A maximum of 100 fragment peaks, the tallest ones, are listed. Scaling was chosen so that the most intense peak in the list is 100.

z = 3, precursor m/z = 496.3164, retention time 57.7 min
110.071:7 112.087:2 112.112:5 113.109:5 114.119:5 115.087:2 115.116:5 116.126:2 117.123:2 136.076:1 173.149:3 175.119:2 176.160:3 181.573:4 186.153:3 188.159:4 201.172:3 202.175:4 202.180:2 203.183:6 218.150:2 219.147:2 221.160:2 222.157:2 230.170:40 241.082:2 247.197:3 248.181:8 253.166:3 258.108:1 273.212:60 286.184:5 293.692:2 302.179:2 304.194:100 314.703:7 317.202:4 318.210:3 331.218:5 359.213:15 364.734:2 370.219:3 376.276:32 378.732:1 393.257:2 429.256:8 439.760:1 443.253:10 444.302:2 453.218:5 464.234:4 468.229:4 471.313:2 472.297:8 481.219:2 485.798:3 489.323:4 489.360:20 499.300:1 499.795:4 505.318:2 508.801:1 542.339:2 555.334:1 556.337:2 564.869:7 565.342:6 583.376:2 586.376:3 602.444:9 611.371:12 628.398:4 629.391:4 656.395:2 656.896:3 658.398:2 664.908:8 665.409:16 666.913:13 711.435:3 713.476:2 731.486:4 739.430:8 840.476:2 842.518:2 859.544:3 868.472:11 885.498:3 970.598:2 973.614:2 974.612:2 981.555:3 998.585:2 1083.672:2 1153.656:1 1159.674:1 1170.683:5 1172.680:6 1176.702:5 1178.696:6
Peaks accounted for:
- 376.276: y1
- 489.360: y2
- 602.444: y3
- 731.486: y4
- 859.544: y5
- 564.869: y7(2+)
- 359.213: b1
- 472.297: b2
- 628.398: b3
- 314.703: b3(2+)
- 378.732: b4(2+)
- 885.498: b5
- 443.253: b5(2+)
- 998.585: b6
- 499.795: b6(2+)
- 556.337: b7(2+)
- 713.476: y4-H2O
- 842.518: y5-NH3
- 611.371: b3-NH3
- 739.430: b4-NH3
- 370.219: b4-NH3(2+)
- 868.472: b5-NH3
- 981.555: b6-NH3
- 331.218: a1
- 444.302: a2
- 112.087: R-NH3 immonium
- 230.170: whole tag
Match: [+229.1629]-ELRQELIK[+229.1629] - 0.60 or [+229.1629]-ELRQELLK[+229.1629] - 0.35
The sequence fits with Ile and with Leu.
Measured neutral mass: 1485.927 Da

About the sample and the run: The sample comes from Mus musculus. Sample conditions: strain: C57BL/6J background; material: hippocampus; time: postnatal day 20; extract: total proteome (phospho-enrichment flow-through), high-pH reversed-phase fraction; tmt mix: 5 control and 5 Ndr1/2 double knockout hippocampi; fraction: high-pH fraction 4. The proteins underwent trypsin digestion. Measured on Orbitrap Eclipse (HCD).